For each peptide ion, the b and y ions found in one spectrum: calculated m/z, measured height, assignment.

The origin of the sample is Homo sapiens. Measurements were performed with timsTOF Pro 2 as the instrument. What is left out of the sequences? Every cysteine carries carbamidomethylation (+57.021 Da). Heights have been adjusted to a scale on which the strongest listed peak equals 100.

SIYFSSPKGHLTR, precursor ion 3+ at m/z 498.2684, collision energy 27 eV
mz[276.167]=11 y2; mz[356.217]=45 y6^2; mz[389.251]=11 y3;
mz[404.743]=71 y7^2; mz[448.259]=41 y8^2; mz[491.775]=67 y9^2;
mz[526.310]=23 y4; mz[552.777]=96 b10^2; mz[565.309]=100 y10^2;
mz[583.331]=85 y5; mz[646.841]=85 y11^2; mz[711.426]=40 y6;
mz[808.479]=42 y7; mz[895.511]=49 y8; mz[982.543]=21 y9

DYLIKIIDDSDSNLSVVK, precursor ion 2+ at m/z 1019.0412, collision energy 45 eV
mz[246.181]=32 y2; mz[279.098]=64 b2; mz[392.182]=31 b3;
mz[505.266]=49 b4; mz[746.441]=35 y7; mz[746.445]=100 b6;
mz[859.529]=30 b7; mz[948.500]=16 y9; mz[974.556]=18 b8;
mz[1063.527]=32 y10; mz[1178.554]=14 y11; mz[1291.638]=72 y12;
mz[1291.642]=14 b11; mz[1404.722]=31 y13

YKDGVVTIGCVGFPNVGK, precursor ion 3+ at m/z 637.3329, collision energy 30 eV
mz[303.203]=32 y3; mz[331.187]=54 y6^2; mz[382.203]=24 b7^2;
mz[407.193]=54 b3; mz[514.298]=100 y5; mz[547.271]=28 b10^2;
mz[563.282]=22 b5; mz[661.367]=42 y6; mz[662.351]=18 b6;
mz[674.358]=18 y13^2; mz[718.388]=68 y7; mz[747.377]=9 b14^2;
mz[763.398]=28 b7; mz[817.457]=51 y8; mz[876.483]=9 b8;
mz[933.504]=9 b9; mz[977.487]=22 y9; mz[1034.509]=9 y10;
mz[1093.535]=46 b10; mz[1396.693]=9 b13